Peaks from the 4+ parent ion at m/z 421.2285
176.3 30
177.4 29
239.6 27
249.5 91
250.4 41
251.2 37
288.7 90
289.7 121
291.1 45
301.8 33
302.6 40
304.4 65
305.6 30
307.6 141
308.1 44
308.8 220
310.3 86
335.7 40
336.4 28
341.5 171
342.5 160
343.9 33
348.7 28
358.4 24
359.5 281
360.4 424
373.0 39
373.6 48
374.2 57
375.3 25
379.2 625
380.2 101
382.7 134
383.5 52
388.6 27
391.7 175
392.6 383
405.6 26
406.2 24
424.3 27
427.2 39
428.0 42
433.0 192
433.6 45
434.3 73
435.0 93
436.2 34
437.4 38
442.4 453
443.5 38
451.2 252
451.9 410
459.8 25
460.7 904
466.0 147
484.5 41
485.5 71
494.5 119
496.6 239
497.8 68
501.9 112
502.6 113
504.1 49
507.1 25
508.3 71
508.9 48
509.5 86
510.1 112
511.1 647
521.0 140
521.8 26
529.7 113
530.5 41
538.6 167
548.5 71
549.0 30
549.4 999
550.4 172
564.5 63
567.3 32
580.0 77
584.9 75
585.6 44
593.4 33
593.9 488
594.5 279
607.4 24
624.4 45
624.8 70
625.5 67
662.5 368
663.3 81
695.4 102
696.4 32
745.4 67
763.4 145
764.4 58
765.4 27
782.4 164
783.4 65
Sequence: [+304.2071]-EDITHSAQHALR - 0.99
Monoisotopic mass: 1680.8868 Da; Mass error: -1.1 ppm; Explained intensity: 48%
Fragment matches: 359.5 is y3 +ALR, 496.6 is y4 +H, 624.4 is y5 +Q, 695.4 is y6 +A, 782.4 is y7 +S, 391.7 is y7++, 460.7 is y8++ +H, 307.6 is y8+++, 511.1 is y9++ +T, 434.3 is b1 +[+304.2071]-E, 549.4 is b2 +D, 763.4 is b4 +IT, 494.5 is b6++ +HS, 529.7 is b7++ +A, 593.9 is b8++ +Q, 442.4 is b9+++ +H, 466.0 is b10+++ +A, 521.0 is b7-H2O++, 662.5 is b3 or b9++, 497.8 is y4 isotope, 550.4 is b2 isotope, 696.4 is y6 isotope, 764.4 is b4 isotope, 783.4 is y7 isotope

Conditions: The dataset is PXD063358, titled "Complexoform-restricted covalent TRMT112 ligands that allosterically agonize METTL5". Sample origin: Homo sapiens. Experimental condition: strain: Ramos; material: cells; extract: streptavidin enrichment of probe-labelled proteins (protein-directed ABPP); method: TMT multiplex, MS3, Orbitrap; multiplexed conditions: DMSO or competitors FWG-1A, FWG-1B, FWG-2A, FWG-2B (50 µM, 3 h) followed by alkyne probes FWG-3A, FWG-3B, FWG-4A, FWG-4B (10 µM, 1 h); fraction: 05. Cleavage enzyme: trypsin. Note that fragmentation was by CID. The fragment scans are low resolution (about ±0.5 m/z).